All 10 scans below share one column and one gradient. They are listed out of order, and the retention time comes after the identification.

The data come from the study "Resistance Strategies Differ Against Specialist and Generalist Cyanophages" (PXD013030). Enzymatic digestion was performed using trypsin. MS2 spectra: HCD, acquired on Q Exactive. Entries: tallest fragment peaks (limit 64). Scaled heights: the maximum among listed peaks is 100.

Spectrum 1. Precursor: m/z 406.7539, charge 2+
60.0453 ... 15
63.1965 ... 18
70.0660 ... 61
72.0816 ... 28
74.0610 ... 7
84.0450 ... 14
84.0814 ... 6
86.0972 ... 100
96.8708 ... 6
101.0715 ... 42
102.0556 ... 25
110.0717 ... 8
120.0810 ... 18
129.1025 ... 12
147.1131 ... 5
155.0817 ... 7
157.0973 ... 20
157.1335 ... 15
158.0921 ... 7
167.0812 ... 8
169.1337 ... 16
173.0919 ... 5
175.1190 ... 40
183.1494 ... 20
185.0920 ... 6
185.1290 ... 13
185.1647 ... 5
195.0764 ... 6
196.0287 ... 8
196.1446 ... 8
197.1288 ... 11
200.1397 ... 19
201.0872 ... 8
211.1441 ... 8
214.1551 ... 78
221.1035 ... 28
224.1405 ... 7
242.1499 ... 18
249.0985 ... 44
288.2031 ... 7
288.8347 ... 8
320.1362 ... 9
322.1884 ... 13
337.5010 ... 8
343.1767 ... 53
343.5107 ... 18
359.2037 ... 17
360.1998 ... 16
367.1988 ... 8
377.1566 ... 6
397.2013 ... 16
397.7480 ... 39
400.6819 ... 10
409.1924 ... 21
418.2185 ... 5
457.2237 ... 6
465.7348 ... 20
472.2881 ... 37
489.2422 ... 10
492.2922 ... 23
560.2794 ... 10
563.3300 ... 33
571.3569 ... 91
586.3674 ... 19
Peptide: QLVLSPR
ID confidence: probable
Alternative assignments: none
Peak identities:
175.1190 → y1
359.2037 → y3
472.2881 → y4
571.3569 → y5
242.1499 → b2
158.0921 → y1-NH3
224.1405 → b2-H2O
101.0715 → a1
214.1551 → a2
397.7480 → precursor-H2O 2+
157.0973 → internal SP-CO
167.0812 → internal SP-H2O
185.0920 → internal SP
60.0453 → imm. S
70.0660 → imm. P
72.0816 → imm. V
84.0450 → imm. Q-NH3
86.0972 → imm. L/I
Elution time: 86.7 minutes

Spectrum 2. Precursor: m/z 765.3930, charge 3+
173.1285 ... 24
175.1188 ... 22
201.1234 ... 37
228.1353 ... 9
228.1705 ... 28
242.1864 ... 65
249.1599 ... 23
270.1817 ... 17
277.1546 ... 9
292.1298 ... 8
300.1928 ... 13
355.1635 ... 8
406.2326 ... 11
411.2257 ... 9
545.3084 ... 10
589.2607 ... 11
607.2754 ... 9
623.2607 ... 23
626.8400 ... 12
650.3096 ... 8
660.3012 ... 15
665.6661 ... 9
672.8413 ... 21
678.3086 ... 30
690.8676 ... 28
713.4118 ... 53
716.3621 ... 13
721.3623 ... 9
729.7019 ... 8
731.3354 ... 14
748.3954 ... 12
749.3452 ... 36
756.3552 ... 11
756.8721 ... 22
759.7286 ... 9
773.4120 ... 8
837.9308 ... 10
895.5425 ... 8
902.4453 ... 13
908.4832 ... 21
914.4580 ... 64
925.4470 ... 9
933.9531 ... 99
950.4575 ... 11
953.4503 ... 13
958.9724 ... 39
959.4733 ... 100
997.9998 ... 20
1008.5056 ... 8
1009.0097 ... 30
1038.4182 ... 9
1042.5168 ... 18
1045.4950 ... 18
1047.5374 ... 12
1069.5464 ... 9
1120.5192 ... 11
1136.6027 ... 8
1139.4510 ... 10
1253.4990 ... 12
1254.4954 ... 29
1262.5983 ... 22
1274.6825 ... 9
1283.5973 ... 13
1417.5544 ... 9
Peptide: SIVKPGAEIHGYQPTPSDIER
ID confidence: probable
Alternative assignments: none
Peak identities:
175.1188 → y1
716.3621 → y6
914.4580 → y8
1042.5168 → y9
1262.5983 → y11
756.8721 → y13 2+
933.9531 → y17 2+
997.9998 → y18 2+
665.6661 → y18 3+
1047.5374 → y19 2+
201.1234 → b2
300.1928 → b3
545.3084 → b11 2+
626.8400 → b12 2+
690.8676 → b13 2+
925.4470 → y17-NH3 2+
173.1285 → a2
759.7286 → precursor-NH3 3+
355.1635 → internal PGAE
Elution time: 113.8 minutes

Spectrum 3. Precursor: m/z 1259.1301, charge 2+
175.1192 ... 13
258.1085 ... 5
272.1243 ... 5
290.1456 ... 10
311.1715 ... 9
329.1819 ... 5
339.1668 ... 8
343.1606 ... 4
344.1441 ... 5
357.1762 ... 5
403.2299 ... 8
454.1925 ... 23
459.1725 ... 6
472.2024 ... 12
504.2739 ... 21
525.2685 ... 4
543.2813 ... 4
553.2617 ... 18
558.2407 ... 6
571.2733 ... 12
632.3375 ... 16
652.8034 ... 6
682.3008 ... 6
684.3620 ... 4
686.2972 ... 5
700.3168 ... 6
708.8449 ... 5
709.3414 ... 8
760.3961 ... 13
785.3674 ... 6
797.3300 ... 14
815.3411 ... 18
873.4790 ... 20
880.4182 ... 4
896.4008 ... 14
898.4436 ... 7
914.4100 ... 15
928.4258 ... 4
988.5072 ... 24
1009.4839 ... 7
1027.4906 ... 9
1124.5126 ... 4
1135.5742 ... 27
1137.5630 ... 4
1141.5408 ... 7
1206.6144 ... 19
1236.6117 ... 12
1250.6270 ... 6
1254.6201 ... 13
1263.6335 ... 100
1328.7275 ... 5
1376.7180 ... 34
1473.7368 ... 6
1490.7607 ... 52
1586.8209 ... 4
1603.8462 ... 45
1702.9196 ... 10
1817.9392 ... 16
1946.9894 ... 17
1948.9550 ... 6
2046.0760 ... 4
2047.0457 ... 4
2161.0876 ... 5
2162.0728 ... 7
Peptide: EAGVDVEDVLNLGAFDLQQTLDR
ID confidence: secure
Alternative assignments: none
Peak identities:
175.1192 → y1
290.1456 → y2
403.2299 → y3
504.2739 → y4
632.3375 → y5
760.3961 → y6
873.4790 → y7
988.5072 → y8
1135.5742 → y9
1206.6144 → y10
1263.6335 → y11
1376.7180 → y12
1490.7607 → y13
1603.8462 → y14
1702.9196 → y15
1817.9392 → y16
1946.9894 → y17
2161.0876 → y19
258.1085 → b3
357.1762 → b4
472.2024 → b5
571.2733 → b6
700.3168 → b7
815.3411 → b8
914.4100 → b9
1027.4906 → b10
1141.5408 → b11
1254.6201 → b12
1473.7368 → y13-NH3
1586.8209 → y14-NH3
339.1668 → b4-H2O
454.1925 → b5-H2O
553.2617 → b6-H2O
682.3008 → b7-H2O
797.3300 → b8-H2O
896.4008 → b9-H2O
1009.4839 → b10-H2O
1124.5126 → b11-NH3
1236.6117 → b12-H2O
329.1819 → a4
543.2813 → a6
272.1243 → internal GVD
343.1606 → internal AGVD
344.1441 → internal DVE
459.1725 → internal DVED
2162.0728 → y19 isotope
Elution time: 227.9 minutes

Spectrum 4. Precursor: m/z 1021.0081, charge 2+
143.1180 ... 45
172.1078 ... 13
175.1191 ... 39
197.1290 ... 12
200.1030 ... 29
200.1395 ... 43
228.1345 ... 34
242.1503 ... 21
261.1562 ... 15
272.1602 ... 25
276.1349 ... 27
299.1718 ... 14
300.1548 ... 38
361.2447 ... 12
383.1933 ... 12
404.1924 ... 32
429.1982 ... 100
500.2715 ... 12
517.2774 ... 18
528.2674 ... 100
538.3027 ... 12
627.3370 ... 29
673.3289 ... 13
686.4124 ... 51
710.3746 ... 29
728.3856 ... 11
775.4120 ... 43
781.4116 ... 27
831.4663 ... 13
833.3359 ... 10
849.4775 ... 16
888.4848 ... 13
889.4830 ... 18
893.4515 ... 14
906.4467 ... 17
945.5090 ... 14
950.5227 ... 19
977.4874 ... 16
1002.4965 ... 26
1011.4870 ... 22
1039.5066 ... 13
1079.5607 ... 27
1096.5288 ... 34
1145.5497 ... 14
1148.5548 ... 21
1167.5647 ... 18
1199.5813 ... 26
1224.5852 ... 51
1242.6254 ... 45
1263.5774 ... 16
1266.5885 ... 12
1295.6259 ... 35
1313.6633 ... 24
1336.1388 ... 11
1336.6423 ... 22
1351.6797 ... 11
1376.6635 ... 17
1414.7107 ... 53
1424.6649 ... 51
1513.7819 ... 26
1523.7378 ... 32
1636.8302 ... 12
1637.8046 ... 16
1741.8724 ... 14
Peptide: KFQNFLDNQMPQEVFR
ID confidence: probable
Alternative assignments: none
Peak identities:
175.1191 → y1
775.4120 → y6
906.4467 → y7
1148.5548 → y9
1263.5774 → y10
1376.6635 → y11
1523.7378 → y12
893.4515 → b7
1266.5885 → b10
673.3289 → b11-H2O 2+
Looks chimeric with: FQQLVEAGAGGELSDYSLR/2 at m/z 1020.51, with b2 276.1349, b3 404.1924, b4 517.2774, y4 538.3027, y9 1039.5066, y10 1096.5288, y11 1167.5647, y12 1224.5852, y13 1295.6259, y14 1424.6649
Elution time: 172.4 minutes

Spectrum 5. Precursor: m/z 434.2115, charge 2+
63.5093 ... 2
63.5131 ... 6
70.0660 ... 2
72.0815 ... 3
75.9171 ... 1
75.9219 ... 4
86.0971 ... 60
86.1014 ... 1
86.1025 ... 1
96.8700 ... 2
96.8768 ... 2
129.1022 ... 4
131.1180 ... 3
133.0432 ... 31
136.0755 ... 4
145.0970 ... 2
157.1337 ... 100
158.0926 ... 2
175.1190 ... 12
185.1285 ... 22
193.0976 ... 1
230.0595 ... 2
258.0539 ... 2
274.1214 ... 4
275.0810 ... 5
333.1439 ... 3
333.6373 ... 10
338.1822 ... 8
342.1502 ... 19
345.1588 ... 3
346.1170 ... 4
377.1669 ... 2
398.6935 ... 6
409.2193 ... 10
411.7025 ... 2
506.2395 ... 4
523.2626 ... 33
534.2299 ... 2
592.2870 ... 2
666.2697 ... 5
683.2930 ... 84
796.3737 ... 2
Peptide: ALC[Carbamidomethyl]NAYR
ID confidence: secure
Alternative assignments: none
Peak identities:
175.1190 → y1
338.1822 → y2
409.2193 → y3
523.2626 → y4
683.2930 → y5
342.1502 → y5 2+
796.3737 → y6
398.6935 → y6 2+
185.1285 → b2
345.1588 → b3
158.0926 → y1-NH3
506.2395 → y4-NH3
666.2697 → y5-NH3
333.6373 → y5-NH3 2+
157.1337 → a2
274.1214 → internal LC[Carbamidomethyl]
275.0810 → internal C[Carbamidomethyl]N
346.1170 → internal C[Carbamidomethyl]NA
86.0971 → imm. L/I
133.0432 → imm. C(cam)
136.0755 → imm. Y
Elution time: 61.0 minutes

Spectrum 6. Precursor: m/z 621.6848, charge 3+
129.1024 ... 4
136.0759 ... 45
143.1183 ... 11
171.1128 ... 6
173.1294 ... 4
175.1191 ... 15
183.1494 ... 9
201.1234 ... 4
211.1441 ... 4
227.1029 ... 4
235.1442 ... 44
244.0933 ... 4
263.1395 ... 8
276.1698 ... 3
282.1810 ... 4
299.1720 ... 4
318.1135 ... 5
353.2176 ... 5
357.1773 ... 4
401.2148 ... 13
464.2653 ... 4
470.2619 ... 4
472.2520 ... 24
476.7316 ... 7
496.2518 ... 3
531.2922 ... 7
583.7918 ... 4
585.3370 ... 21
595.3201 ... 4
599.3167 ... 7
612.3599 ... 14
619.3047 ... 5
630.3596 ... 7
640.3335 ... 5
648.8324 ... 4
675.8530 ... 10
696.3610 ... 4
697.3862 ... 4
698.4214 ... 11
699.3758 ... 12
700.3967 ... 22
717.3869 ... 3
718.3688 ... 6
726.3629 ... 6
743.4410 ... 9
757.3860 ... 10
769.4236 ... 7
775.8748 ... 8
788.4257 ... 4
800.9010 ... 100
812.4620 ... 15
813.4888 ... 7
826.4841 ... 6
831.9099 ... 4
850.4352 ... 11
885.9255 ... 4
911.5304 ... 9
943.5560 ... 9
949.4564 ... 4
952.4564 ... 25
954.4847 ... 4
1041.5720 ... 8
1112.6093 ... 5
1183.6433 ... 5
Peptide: GLLDAPIAASGAQLIAPER
ID confidence: secure
Alternative assignments: none
Peak identities:
175.1191 → y1
401.2148 → y3
472.2520 → y4
585.3370 → y5
698.4214 → y6
826.4841 → y7
1041.5720 → y10
1112.6093 → y11
1183.6433 → y12
171.1128 → b2
470.2619 → b5
143.1183 → a2
282.1810 → internal API
353.2176 → internal APIA
Elution time: 191.1 minutes

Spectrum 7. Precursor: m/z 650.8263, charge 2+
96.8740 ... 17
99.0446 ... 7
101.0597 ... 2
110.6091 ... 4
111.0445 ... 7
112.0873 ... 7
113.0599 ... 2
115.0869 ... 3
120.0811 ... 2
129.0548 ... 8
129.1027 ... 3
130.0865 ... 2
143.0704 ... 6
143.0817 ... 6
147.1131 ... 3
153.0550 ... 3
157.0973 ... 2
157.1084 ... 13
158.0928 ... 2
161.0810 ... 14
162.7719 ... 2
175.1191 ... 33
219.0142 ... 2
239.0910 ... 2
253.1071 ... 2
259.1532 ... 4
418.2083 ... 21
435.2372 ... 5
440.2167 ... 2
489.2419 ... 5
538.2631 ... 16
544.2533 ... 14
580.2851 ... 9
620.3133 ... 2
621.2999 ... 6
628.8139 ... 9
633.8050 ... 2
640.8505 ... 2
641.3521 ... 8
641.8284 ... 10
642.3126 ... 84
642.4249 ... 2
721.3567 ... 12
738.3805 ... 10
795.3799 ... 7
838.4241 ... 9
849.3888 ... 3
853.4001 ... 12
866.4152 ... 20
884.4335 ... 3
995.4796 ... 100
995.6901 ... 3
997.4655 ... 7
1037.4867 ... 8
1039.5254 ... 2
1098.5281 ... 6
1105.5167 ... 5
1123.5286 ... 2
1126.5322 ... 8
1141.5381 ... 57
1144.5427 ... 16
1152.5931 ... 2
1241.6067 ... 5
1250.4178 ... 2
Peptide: RFFETNAPYR
ID confidence: secure
Alternative assignments: none
Peak identities:
175.1191 → y1
435.2372 → y3
620.3133 → y5
721.3567 → y6
997.4655 → y8
1144.5427 → y9
580.2851 → b4
795.3799 → b6
866.4152 → b7
1126.5322 → b9
157.1084 → y1-H2O
158.0928 → y1-NH3
418.2083 → y3-NH3
489.2419 → y4-NH3
849.3888 → b7-NH3
838.4241 → a7
641.8284 → precursor-H2O 2+
642.3126 → precursor-NH3 2+
112.0873 → imm. R-NH3
120.0811 → imm. F
Elution time: 99.6 minutes

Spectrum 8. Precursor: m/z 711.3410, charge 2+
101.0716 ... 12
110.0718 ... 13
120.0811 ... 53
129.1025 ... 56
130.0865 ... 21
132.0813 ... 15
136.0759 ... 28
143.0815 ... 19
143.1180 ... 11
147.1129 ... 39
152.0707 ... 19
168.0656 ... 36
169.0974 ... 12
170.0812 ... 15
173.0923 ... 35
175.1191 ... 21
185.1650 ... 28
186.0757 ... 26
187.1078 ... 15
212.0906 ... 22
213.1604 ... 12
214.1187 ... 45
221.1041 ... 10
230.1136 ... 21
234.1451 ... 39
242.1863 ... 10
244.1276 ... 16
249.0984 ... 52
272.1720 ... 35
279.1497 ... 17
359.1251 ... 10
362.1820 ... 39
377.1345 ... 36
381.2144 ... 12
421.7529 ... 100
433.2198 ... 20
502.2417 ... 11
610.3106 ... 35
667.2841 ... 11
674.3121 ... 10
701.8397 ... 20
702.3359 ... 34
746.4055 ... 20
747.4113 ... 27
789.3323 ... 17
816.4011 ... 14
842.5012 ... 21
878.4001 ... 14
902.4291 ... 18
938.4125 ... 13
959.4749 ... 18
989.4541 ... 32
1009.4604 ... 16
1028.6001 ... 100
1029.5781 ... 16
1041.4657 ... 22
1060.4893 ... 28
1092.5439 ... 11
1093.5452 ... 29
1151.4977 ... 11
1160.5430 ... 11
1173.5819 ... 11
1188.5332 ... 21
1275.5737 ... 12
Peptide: [Gln->pyro-Glu]-QHLASLDDEASPR
ID confidence: secure
Alternative assignments: none
Peak identities:
175.1191 → y1
272.1720 → y2
674.3121 → y6
789.3323 → y7
902.4291 → y8
989.4541 → y9
1060.4893 → y10
1173.5819 → y11
249.0984 → b2
362.1820 → b3
433.2198 → b4
502.2417 → b5-H2O
221.1041 → a2
702.3359 → precursor-H2O 2+
101.0716 → imm. Q
110.0718 → imm. H
Elution time: 108.1 minutes

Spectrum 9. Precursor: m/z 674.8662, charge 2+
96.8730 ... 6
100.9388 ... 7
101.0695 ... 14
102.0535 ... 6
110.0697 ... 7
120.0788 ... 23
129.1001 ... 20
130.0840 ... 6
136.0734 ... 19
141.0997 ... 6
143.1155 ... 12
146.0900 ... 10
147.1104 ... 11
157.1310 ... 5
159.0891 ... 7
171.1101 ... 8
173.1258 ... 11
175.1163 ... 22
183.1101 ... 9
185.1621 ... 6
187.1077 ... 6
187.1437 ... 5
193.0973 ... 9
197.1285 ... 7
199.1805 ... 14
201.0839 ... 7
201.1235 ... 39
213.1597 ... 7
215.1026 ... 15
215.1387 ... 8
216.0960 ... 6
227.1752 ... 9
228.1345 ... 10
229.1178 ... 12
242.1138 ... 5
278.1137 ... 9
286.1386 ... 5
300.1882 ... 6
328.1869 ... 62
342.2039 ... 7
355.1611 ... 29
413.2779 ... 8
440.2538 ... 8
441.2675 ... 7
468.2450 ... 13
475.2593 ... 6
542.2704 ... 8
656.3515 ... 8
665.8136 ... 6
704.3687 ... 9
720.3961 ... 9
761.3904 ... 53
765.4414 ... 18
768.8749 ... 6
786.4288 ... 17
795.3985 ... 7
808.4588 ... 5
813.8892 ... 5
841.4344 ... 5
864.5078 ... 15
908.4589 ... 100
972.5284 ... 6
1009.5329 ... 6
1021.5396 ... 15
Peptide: VDLIFGSNSQLR
ID confidence: secure
Alternative assignments: none
Peak identities:
175.1163 → y1
704.3687 → y6
761.3904 → y7
908.4589 → y8
1021.5396 → y9
215.1026 → b2
328.1869 → b3
441.2675 → b4
187.1077 → a2
300.1882 → a3
413.2779 → a4
342.2039 → internal DLI
101.0695 → imm. Q
120.0788 → imm. F
Elution time: 156.8 minutes

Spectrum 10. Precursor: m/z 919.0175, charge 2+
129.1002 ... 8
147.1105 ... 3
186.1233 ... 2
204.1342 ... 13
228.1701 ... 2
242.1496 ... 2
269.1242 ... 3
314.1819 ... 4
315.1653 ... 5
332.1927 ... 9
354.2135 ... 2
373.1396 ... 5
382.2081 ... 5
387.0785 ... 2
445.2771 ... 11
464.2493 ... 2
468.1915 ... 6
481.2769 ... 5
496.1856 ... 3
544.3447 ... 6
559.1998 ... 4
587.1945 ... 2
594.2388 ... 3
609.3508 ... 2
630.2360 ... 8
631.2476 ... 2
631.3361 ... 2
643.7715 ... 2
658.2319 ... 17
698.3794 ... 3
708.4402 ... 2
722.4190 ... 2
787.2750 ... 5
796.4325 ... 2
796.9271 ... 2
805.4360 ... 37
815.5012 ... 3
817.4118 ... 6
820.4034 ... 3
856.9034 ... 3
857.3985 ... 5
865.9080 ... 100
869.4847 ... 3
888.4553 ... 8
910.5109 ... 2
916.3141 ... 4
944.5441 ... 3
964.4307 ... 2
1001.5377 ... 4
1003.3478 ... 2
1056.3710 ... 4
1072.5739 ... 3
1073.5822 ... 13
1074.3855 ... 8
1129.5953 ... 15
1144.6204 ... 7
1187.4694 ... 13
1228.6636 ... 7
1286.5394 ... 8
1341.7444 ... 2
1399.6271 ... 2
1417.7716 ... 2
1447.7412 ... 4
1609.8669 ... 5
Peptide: VKPGNLVGAIAGETGLQGR
ID confidence: secure
Alternative assignments: none
Peak identities:
817.4118 → y8
888.4553 → y9
1001.5377 → y10
1072.5739 → y11
1129.5953 → y12
1228.6636 → y13
1341.7444 → y14
1609.8669 → y17
805.4360 → y17 2+
869.4847 → y18 2+
228.1701 → b2
708.4402 → b7
796.4325 → y17-H2O 2+
796.9271 → y17-NH3 2+
910.5109 → precursor-NH3 2+
242.1496 → internal GAI
269.1242 → internal PGN
382.2081 → internal PGNL
481.2769 → internal PGNLV
Elution time: 154.7 minutes